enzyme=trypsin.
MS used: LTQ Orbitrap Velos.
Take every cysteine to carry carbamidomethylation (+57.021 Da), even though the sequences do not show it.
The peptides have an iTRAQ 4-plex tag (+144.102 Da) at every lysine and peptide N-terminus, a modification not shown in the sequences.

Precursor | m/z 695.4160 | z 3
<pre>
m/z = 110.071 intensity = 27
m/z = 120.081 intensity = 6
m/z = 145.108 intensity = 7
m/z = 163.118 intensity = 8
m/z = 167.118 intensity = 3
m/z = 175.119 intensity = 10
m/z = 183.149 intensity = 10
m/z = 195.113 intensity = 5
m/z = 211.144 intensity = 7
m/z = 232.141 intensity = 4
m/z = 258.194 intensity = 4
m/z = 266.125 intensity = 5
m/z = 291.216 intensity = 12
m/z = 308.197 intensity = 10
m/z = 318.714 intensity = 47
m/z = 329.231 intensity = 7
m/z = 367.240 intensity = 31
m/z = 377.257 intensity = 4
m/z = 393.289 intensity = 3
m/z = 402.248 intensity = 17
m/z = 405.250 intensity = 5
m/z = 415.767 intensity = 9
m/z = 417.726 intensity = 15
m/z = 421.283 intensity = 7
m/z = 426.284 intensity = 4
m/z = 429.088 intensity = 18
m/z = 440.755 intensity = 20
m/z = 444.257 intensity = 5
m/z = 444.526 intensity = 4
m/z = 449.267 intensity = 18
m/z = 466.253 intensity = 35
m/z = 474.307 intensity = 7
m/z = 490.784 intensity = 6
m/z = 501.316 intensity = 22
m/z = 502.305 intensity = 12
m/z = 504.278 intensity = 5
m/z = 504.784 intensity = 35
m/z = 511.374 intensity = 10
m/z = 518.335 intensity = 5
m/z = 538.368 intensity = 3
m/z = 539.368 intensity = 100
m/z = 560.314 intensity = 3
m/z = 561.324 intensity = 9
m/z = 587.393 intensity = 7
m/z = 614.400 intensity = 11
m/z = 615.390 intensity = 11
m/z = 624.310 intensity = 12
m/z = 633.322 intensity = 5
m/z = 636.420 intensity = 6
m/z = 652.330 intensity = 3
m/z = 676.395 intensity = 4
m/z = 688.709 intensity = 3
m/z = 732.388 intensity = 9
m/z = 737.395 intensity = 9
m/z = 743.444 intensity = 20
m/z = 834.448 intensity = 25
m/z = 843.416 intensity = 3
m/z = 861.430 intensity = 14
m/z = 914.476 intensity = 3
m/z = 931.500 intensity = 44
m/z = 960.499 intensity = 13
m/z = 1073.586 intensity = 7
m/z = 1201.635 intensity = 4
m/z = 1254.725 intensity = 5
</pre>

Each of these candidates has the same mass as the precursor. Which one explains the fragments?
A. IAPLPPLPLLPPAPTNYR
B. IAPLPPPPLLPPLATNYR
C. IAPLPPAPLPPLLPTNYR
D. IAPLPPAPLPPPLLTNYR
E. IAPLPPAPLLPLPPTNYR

IAPLPPPPLLPPLATNYR, candidate B. Compare the matched b and y ions: 7 for A, 14 for B, 7 for C, 7 for D and 7 for E.

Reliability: confident
Ion assignments: cleaved tag 145.108; y1 175.119; b1 258.194; int. PLP 308.197; b2 329.231; int. PLPP 405.250; y7++ 417.726; int. PPLL 421.283; b3 426.284; y8++ 466.253; int. PLPPP 502.305; a4 511.374; int. PPPLL 518.335; b4 539.368; int. PPPPLL 615.390; y5 624.310; b5 636.420; y12++ 676.395; y6 737.395; y7 834.448; y8-NH3 914.476; y8 931.500; y11 1254.725
Likely also present: SVAVLEHQLVEVEETVR/3 at m/z 694.38, with b3 402.248; b4 501.316; y4 504.278; b5 614.400; y5 633.322; y6 732.388; b6 743.444; y7 861.430; y8 960.499; y9 1073.586; y10 1201.635